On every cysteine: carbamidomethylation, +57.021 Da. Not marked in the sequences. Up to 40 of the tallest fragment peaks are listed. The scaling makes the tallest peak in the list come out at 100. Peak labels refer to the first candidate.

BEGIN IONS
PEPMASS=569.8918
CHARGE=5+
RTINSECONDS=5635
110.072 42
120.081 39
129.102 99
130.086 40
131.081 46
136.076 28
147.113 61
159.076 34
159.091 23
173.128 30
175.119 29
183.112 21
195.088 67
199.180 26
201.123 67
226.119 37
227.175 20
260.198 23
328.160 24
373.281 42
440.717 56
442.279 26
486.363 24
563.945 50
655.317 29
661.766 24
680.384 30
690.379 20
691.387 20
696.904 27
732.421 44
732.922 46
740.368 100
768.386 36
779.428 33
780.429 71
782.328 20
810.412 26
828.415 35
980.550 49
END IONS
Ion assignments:
147.113 → y1 +K
260.198 → y2 +I
373.281 → y3 +L
486.363 → y4 +I
195.088 → b2 +GH
782.328 → b13 2+
129.102 → y1-H2O
130.086 → y1-NH3
110.072 → imm H
159.091 → imm W
First choice: GHIEDCGHWTQIEKPTEVNQILIK (90%)
Mods: only the fixed ones; Precursor error: -0.1 ppm; Intensity explained: 28%; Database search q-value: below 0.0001; Protein's organism: Mus musculus; Stretches of unproven order: G1-H2, I3-E13, K14-Q20

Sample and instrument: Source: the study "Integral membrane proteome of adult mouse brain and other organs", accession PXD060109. Source species: Mus musculus. Recorded for this sample: genotype: wild type; material: kidney; extract: integral membrane fraction (carbonate-extracted); time: adult. Proteins were subjected to digestion with trypsin.